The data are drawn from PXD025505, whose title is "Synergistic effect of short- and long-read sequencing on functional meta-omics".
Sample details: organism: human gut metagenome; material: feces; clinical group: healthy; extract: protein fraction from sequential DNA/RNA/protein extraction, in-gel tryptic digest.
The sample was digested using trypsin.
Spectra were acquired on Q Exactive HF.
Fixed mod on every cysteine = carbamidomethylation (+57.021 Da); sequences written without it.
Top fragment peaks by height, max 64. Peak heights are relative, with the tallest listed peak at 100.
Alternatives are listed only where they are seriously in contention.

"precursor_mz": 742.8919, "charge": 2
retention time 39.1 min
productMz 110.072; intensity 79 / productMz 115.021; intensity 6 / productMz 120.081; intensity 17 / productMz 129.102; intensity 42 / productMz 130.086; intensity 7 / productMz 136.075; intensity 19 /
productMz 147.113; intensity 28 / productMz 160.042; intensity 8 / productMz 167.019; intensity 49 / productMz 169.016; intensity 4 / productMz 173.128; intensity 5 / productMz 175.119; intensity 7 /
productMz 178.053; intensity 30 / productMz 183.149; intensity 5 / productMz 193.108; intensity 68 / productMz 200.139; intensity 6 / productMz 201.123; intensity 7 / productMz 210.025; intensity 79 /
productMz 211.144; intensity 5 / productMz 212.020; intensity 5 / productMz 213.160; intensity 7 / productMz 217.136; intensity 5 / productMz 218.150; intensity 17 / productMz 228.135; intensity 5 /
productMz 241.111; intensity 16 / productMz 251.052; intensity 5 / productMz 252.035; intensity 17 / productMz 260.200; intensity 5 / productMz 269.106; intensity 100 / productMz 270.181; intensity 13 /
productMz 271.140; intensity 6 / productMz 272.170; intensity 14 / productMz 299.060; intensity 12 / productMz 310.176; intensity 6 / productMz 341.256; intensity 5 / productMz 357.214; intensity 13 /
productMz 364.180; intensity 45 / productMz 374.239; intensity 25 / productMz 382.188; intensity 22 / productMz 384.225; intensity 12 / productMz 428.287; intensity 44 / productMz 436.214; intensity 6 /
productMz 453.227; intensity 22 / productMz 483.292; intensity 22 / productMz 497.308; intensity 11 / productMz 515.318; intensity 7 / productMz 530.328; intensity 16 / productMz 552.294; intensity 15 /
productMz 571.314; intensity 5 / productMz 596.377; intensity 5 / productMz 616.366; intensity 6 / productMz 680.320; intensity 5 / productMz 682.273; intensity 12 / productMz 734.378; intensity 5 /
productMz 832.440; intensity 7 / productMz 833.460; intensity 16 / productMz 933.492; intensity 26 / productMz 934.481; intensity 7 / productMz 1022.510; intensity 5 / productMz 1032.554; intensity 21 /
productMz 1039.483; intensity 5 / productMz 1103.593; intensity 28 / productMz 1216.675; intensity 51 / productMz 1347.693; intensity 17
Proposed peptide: HMIAVTSETSPLAK, low, 50%; or HMLAVTSETSPLAK, low, 50%
I/L variants: identical fragment masses.
Observed mass: 1483.769 Da
What each peak is, taking the likeliest candidate: 269.106 = b2; 110.072 = immonium H; 1216.675 = y12; 364.180 = b3-H2O; 428.287 = y4; 129.102 = y1-H2O; 1103.593 = y11; 147.113 = y1; 933.492 = y9; 453.227 = b4; 382.188 = b3; 1032.554 = y10; 218.150 = y2; 241.111 = a2; 552.294 = b5; 497.308 = y5-H2O; 130.086 = y1-NH3; 832.440 = y8; 201.123 = y2-NH3; 515.318 = y5; 616.366 = y6; 200.139 = y2-H2O; 183.149 = PL-CO internal; 734.378 = parent-NH3^2; 211.144 = PL internal; 1039.483 = b10-H2O